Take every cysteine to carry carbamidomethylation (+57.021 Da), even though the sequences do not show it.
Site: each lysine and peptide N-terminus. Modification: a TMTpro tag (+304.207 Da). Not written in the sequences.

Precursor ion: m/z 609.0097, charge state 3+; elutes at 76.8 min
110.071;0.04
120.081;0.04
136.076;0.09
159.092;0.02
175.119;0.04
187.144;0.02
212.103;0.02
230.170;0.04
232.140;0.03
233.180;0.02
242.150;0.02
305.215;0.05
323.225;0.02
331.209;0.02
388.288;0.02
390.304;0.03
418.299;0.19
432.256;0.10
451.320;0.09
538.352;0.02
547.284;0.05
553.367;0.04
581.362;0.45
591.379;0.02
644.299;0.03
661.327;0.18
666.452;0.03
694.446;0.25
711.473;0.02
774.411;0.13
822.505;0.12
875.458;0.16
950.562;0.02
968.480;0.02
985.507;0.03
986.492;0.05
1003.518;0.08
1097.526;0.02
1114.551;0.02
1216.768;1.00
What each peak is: 136.076 = imm. Y; 175.119 = y1; 232.140 = y2; 242.150 = internal-LQ; 305.215 = intact tag; 331.209 = y3; 390.304 = a1; 418.299 = b1; 432.256 = y4; 547.284 = y5; 553.367 = a2; 581.362 = b2; 644.299 = y6-NH3; 661.327 = y6; 666.452 = a3; 694.446 = b3; 774.411 = y7; 822.505 = b4; 875.458 = y8; 950.562 = b5; 985.507 = y9-H2O; 986.492 = y9-NH3; 1003.518 = y9; 1114.551 = y10-NH3
ID: LYLQQTLNDTVGR, 0.99
PTMs: only the fixed ones | Elemental formula: C74[13C]7H134N20[15N]2O25 | Theoretical neutral mass: 1824.0066 Da | Backbone bonds with an ion: 12 of 12 | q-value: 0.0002 | Observed mass: 1824.007 Da | Residues whose order the peaks leave open: none

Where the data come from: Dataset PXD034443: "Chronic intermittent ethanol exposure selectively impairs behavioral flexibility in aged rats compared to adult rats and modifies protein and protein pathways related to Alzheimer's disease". Organism(s): Rattus norvegicus. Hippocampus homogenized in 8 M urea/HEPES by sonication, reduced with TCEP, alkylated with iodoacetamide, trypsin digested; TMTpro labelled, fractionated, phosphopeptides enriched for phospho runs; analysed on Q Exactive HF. Sample conditions: material: hippocampus; time: young adult (8 weeks old at start); tmt mix: ethanol gavage and water gavage rats; fraction: 10. Enzymatic digestion was performed using trypsin. Acquisition was done on Q Exactive HF.